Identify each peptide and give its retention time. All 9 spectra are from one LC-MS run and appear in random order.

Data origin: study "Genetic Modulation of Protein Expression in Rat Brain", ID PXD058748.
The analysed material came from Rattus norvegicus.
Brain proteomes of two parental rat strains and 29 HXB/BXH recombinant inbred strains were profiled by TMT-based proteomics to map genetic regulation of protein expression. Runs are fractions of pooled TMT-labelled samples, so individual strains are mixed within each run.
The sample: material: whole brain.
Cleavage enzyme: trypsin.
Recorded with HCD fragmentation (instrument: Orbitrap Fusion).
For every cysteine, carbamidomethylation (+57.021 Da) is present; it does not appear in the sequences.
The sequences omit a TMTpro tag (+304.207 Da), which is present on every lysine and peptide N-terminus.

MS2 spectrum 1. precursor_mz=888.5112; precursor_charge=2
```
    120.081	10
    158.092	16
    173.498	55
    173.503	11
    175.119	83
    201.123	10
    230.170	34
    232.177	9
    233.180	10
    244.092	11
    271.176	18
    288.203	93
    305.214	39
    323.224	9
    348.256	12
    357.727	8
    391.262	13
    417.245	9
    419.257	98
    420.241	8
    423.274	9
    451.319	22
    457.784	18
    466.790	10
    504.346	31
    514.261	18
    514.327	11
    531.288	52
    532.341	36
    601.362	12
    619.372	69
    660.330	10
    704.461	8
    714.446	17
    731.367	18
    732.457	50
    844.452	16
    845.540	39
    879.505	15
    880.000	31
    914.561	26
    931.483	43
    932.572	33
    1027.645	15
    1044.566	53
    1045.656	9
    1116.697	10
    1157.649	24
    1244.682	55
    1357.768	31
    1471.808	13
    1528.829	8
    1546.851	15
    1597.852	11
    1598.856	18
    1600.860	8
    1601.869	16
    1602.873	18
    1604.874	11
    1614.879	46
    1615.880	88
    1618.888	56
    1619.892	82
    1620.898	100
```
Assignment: NLSILSLAENEIR - 0.99
Peak labels:
| m/z | ion |
|---|---|
| 175.119 | y1 |
| 288.203 | y2 |
| 417.245 | y3 |
| 531.288 | y4 |
| 660.330 | y5 |
| 731.367 | y6 |
| 844.452 | y7 |
| 931.483 | y8 |
| 1044.566 | y9 |
| 1157.649 | y10 |
| 1244.682 | y11 |
| 1357.768 | y12 |
| 419.257 | b1 |
| 532.341 | b2 |
| 619.372 | b3 |
| 732.457 | b4 |
| 845.540 | b5 |
| 932.572 | b6 |
| 1045.656 | b7 |
| 1116.697 | b8 |
| 158.092 | y1-17 |
| 271.176 | y2-17 |
| 514.261 | y4-17 |
| 514.327 | b2-18 |
| 601.362 | b3-18 |
| 714.446 | b4-18 |
| 914.561 | b6-18 |
| 1027.645 | b7-18 |
| 391.262 | a1 |
| 504.346 | a2 |
| 704.461 | a4 |
| 879.505 | parent-18(2+) |
| 880.000 | parent-17(2+) |
| 201.123 | LS internal |
| 244.092 | EN internal |
| 305.214 | tag ion |
Eluted at 94.4 min

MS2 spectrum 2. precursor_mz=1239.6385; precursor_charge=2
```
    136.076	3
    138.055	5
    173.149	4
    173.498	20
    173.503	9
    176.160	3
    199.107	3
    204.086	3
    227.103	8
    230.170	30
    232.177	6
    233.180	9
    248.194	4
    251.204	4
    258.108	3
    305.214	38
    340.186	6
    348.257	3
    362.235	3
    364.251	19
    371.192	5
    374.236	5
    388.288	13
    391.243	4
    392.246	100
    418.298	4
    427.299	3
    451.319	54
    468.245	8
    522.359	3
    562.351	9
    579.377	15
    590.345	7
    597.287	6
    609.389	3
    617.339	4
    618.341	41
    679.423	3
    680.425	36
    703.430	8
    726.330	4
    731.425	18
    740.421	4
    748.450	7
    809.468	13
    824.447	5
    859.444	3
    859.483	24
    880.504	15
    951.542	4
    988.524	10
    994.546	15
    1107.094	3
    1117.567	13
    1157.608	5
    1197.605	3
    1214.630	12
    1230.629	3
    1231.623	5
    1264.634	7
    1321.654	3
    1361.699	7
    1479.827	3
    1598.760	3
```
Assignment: SPELQEEFGYNAETQK - 0.99
Peak labels:
| m/z | ion |
|---|---|
| 451.319 | y1 |
| 579.377 | y2 |
| 680.425 | y3 |
| 809.468 | y4 |
| 880.504 | y5 |
| 994.546 | y6 |
| 1157.608 | y7 |
| 1214.630 | y8 |
| 1361.699 | y9 |
| 392.246 | b1 |
| 618.341 | b3 |
| 731.425 | b4 |
| 859.483 | b5 |
| 988.524 | b6 |
| 1117.567 | b7 |
| 1264.634 | b8 |
| 1321.654 | b9 |
| 1598.760 | b11 |
| 562.351 | y2-17 |
| 1197.605 | y8-17 |
| 364.251 | a1 |
| 590.345 | a3 |
| 703.430 | a4 |
| 1230.629 | parent-18(2+) |
| 199.107 | PE-28 internal |
| 227.103 | PE internal |
| 258.108 | QE internal |
| 340.186 | PEL internal |
| 371.192 | ELQ internal |
| 468.245 | PELQ internal |
| 597.287 | PELQE internal |
| 726.330 | PELQEE internal |
| 136.076 | Imm-Y |
| 305.214 | tag ion |
Eluted at 60.1 min

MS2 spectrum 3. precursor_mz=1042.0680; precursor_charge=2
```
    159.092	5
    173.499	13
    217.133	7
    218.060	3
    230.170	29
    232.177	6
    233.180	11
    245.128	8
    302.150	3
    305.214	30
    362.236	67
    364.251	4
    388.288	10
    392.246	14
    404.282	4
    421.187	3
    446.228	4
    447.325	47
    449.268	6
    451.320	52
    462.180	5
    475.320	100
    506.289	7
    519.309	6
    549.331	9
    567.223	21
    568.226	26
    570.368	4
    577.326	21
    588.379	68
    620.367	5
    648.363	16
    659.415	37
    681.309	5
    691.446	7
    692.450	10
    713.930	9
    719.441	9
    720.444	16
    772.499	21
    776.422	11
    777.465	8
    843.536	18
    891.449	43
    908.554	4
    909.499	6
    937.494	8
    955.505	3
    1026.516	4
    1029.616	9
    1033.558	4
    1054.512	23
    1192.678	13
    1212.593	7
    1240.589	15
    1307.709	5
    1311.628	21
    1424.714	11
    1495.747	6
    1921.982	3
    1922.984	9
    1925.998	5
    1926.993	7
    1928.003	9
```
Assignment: SGGAAQDYWALAHK - 0.99
Peak labels:
| m/z | ion |
|---|---|
| 451.320 | y1 |
| 588.379 | y2 |
| 659.415 | y3 |
| 772.499 | y4 |
| 843.536 | y5 |
| 1029.616 | y6 |
| 1192.678 | y7 |
| 1307.709 | y8 |
| 392.246 | b1 |
| 449.268 | b2 |
| 506.289 | b3 |
| 577.326 | b4 |
| 648.363 | b5 |
| 776.422 | b6 |
| 891.449 | b7 |
| 1054.512 | b8 |
| 1240.589 | b9 |
| 1311.628 | b10 |
| 1424.714 | b11 |
| 1495.747 | b12 |
| 570.368 | y2-18 |
| 364.251 | a1 |
| 549.331 | a4 |
| 620.367 | a5 |
| 1026.516 | a8 |
| 1212.593 | a9 |
| 1033.558 | parent-17(2+) |
| 421.187 | YWA internal |
| 159.092 | Imm-W |
| 305.214 | tag ion |
Eluted at 56.0 min

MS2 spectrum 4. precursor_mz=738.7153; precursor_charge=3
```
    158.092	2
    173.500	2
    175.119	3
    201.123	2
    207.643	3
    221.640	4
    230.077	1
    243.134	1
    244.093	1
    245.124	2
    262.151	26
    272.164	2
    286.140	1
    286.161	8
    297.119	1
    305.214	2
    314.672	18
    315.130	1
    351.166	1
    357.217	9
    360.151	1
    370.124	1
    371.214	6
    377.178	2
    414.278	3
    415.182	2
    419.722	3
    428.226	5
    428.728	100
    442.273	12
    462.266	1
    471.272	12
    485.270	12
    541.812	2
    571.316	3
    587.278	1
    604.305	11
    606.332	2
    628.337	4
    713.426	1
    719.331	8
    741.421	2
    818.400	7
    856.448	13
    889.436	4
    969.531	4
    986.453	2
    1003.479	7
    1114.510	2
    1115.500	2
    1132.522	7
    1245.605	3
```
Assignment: HEGLDIIENAVDNLDSR - 0.99
Peak labels:
| m/z | ion |
|---|---|
| 175.119 | y1 |
| 262.151 | y2 |
| 377.178 | y3 |
| 604.305 | y5 |
| 719.331 | y6 |
| 818.400 | y7 |
| 889.436 | y8 |
| 1003.479 | y9 |
| 1132.522 | y10 |
| 1245.605 | y11 |
| 442.273 | b1 |
| 221.640 | b1(2+) |
| 571.316 | b2 |
| 286.161 | b2(2+) |
| 628.337 | b3 |
| 314.672 | b3(2+) |
| 741.421 | b4 |
| 371.214 | b4(2+) |
| 856.448 | b5 |
| 428.728 | b5(2+) |
| 969.531 | b6 |
| 485.270 | b6(2+) |
| 541.812 | b7(2+) |
| 606.332 | b8(2+) |
| 158.092 | y1-17 |
| 245.124 | y2-17 |
| 360.151 | y3-17 |
| 587.278 | y5-17 |
| 351.166 | y6-18(2+) |
| 986.453 | y9-17 |
| 1114.510 | y10-18 |
| 1115.500 | y10-17 |
| 419.722 | b5-18(2+) |
| 414.278 | a1 |
| 713.426 | a4 |
| 230.077 | DN internal |
| 243.134 | IE internal |
| 244.093 | EN internal |
| 286.140 | GLD internal |
| 297.119 | ENA-18 internal |
| 315.130 | ENA internal |
| 415.182 | EGLD internal |
| 305.214 | tag ion |
Eluted at 91.3 min

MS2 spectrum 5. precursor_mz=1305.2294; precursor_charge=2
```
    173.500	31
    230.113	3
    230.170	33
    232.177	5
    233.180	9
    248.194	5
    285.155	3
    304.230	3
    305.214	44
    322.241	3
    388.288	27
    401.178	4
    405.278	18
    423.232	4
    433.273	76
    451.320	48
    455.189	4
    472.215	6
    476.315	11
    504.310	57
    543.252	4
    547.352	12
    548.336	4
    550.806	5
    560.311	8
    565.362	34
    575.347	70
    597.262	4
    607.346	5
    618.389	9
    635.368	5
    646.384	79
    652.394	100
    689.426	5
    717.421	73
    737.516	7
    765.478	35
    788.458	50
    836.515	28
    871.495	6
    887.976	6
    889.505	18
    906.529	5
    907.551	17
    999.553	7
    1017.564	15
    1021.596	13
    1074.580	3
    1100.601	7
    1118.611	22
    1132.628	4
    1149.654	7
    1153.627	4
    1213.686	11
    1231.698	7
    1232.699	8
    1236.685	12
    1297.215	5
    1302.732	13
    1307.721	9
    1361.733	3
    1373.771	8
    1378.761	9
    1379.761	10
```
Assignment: QAAAAATQTIAASQNAAISNK - 0.99
Peak labels:
| m/z | ion |
|---|---|
| 451.320 | y1 |
| 565.362 | y2 |
| 652.394 | y3 |
| 765.478 | y4 |
| 836.515 | y5 |
| 907.551 | y6 |
| 1021.596 | y7 |
| 1149.654 | y8 |
| 1236.685 | y9 |
| 1307.721 | y10 |
| 1378.761 | y11 |
| 433.273 | b1 |
| 504.310 | b2 |
| 575.347 | b3 |
| 646.384 | b4 |
| 717.421 | b5 |
| 788.458 | b6 |
| 889.505 | b7 |
| 1017.564 | b8 |
| 1118.611 | b9 |
| 1231.698 | b10 |
| 1302.732 | b11 |
| 1373.771 | b12 |
| 548.336 | y2-17 |
| 635.368 | y3-17 |
| 1132.628 | y8-17 |
| 1361.733 | y11-17 |
| 871.495 | b7-18 |
| 999.553 | b8-18 |
| 1100.601 | b9-18 |
| 1213.686 | b10-18 |
| 405.278 | a1 |
| 476.315 | a2 |
| 547.352 | a3 |
| 618.389 | a4 |
| 689.426 | a5 |
| 230.113 | TQ internal |
| 285.155 | AAAA internal |
| 401.178 | ASQN internal |
| 305.214 | tag ion |
| 1232.699 | b10 M+1 |
| 1379.761 | y11 M+1 |
Eluted at 58.0 min

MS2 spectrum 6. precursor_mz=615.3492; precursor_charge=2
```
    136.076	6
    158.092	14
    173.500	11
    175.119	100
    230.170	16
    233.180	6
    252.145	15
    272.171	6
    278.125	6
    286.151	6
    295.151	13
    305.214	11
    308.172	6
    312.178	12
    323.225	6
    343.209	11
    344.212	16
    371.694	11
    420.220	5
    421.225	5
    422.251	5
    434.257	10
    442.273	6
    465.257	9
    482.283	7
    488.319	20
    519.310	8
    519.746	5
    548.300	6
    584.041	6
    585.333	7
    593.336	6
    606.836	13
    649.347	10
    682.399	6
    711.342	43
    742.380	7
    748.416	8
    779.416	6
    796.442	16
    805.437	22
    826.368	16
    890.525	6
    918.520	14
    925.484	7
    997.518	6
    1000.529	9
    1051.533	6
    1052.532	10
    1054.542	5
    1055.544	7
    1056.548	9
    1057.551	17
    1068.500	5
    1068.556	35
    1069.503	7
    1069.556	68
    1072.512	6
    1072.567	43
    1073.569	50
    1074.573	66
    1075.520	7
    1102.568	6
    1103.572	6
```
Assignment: ENTVGLHR - 0.99
Peak labels:
| m/z | ion |
|---|---|
| 175.119 | y1 |
| 312.178 | y2 |
| 482.283 | y4 |
| 682.399 | y6 |
| 796.442 | y7 |
| 434.257 | b1 |
| 548.300 | b2 |
| 649.347 | b3 |
| 748.416 | b4 |
| 805.437 | b5 |
| 918.520 | b6 |
| 158.092 | y1-17 |
| 295.151 | y2-17 |
| 465.257 | y4-17 |
| 779.416 | y7-17 |
| 890.525 | a6 |
| 606.836 | parent-17(2+) |
| 308.172 | GLH internal |
| 305.214 | tag ion |
Eluted at 15.8 min

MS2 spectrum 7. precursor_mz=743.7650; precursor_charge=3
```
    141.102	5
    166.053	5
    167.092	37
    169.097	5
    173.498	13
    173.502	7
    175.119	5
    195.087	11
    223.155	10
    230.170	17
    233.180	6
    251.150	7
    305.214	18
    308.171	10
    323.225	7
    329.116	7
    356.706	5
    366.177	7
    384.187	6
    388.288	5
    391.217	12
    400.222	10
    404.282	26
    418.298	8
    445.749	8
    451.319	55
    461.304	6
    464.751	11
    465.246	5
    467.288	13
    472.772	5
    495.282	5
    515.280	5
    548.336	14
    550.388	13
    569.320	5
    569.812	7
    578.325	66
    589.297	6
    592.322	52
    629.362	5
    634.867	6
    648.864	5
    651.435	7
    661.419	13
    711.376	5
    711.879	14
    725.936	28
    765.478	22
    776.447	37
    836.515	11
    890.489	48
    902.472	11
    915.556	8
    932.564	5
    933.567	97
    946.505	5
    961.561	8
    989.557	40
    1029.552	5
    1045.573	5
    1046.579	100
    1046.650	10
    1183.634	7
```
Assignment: VGSLDNVGHLPAGGTVK - 0.99
Peak labels:
| m/z | ion |
|---|---|
| 451.319 | y1 |
| 550.388 | y2 |
| 651.435 | y3 |
| 765.478 | y5 |
| 836.515 | y6 |
| 933.567 | y7 |
| 467.288 | y7(2+) |
| 1046.650 | y8 |
| 404.282 | b1 |
| 461.304 | b2 |
| 548.336 | b3 |
| 661.419 | b4 |
| 776.447 | b5 |
| 890.489 | b6 |
| 989.557 | b7 |
| 1046.579 | b8 |
| 1183.634 | b9 |
| 592.322 | b9(2+) |
| 648.864 | b10(2+) |
| 915.556 | y7-18 |
| 1029.552 | b8-17 |
| 961.561 | a7 |
| 141.102 | PA-28 internal |
| 167.092 | GH-28 internal |
| 169.097 | PA internal |
| 195.087 | GH internal |
| 223.155 | HL-28 internal |
| 251.150 | HL internal |
| 308.171 | GHL internal |
| 384.187 | PAGGT internal |
| 305.214 | tag ion |
Eluted at 59.5 min

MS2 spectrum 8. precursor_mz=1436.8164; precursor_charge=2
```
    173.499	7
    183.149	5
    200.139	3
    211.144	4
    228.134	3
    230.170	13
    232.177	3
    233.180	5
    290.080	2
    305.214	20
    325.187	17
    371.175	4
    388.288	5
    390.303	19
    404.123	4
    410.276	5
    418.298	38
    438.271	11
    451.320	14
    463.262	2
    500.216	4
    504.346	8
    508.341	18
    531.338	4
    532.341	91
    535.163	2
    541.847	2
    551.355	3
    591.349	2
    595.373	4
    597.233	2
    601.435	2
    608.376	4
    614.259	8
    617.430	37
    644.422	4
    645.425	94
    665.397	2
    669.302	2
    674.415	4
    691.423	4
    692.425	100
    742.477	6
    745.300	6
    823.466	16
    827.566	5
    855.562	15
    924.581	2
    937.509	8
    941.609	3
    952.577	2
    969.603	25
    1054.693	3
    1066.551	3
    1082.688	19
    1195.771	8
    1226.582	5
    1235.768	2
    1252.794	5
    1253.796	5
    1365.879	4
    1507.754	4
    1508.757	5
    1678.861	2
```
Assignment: LNLPINIIGLAPLCENMPSGK - 0.99
Peak labels:
| m/z | ion |
|---|---|
| 451.320 | y1 |
| 508.341 | y2 |
| 595.373 | y3 |
| 692.425 | y4 |
| 823.466 | y5 |
| 937.509 | y6 |
| 1066.551 | y7 |
| 1226.582 | y8 |
| 1507.754 | y11 |
| 418.298 | b1 |
| 532.341 | b2 |
| 645.425 | b3 |
| 742.477 | b4 |
| 855.562 | b5 |
| 969.603 | b6 |
| 1082.688 | b7 |
| 1195.771 | b8 |
| 1252.794 | b9 |
| 1365.879 | b10 |
| 674.415 | y4-18 |
| 952.577 | b6-17 |
| 1235.768 | b9-17 |
| 390.303 | a1 |
| 504.346 | a2 |
| 617.430 | a3 |
| 827.566 | a5 |
| 941.609 | a6 |
| 1054.693 | a7 |
| 183.149 | LP-28 internal |
| 200.139 | NL-28 internal |
| 211.144 | LP internal |
| 228.134 | NL internal |
| 290.080 | CE internal |
| 325.187 | NLP internal |
| 371.175 | PLC internal |
| 404.123 | CEN internal |
| 438.271 | NLPI internal |
| 500.216 | PLCE internal |
| 535.163 | CENM internal |
| 551.355 | PINII internal |
| 608.376 | PINIIG internal |
| 614.259 | PLCEN internal |
| 745.300 | PLCENM internal |
| 305.214 | tag ion |
| 1253.796 | b9 M+1 |
| 1508.757 | y11 M+1 |
Eluted at 99.9 min

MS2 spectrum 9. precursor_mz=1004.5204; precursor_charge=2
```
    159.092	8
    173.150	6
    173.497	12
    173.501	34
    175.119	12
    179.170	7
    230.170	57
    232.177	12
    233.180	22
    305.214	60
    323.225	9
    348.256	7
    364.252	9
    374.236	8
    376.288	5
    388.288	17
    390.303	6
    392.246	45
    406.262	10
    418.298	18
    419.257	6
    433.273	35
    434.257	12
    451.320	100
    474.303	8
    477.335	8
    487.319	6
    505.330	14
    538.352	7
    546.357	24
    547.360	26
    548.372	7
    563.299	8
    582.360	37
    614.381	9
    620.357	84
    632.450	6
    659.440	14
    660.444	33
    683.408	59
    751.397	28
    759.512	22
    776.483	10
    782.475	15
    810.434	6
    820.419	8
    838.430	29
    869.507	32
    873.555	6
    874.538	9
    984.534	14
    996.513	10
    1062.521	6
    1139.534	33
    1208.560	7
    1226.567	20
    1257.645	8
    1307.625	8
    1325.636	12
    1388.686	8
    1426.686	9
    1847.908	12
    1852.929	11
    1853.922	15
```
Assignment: SIDMSWDSVTMK - 0.99
Peak labels:
| m/z | ion |
|---|---|
| 451.320 | y1 |
| 582.360 | y2 |
| 683.408 | y3 |
| 782.475 | y4 |
| 869.507 | y5 |
| 984.534 | y6 |
| 1257.645 | y8 |
| 1388.686 | y9 |
| 392.246 | b1 |
| 505.330 | b2 |
| 620.357 | b3 |
| 751.397 | b4 |
| 838.430 | b5 |
| 1139.534 | b7 |
| 1226.567 | b8 |
| 1325.636 | b9 |
| 1426.686 | b10 |
| 487.319 | b2-18 |
| 820.419 | b5-18 |
| 1208.560 | b8-18 |
| 1307.625 | b9-18 |
| 364.252 | a1 |
| 477.335 | a2 |
| 810.434 | a5 |
| 159.092 | Imm-W |
| 305.214 | tag ion |
Eluted at 85.1 min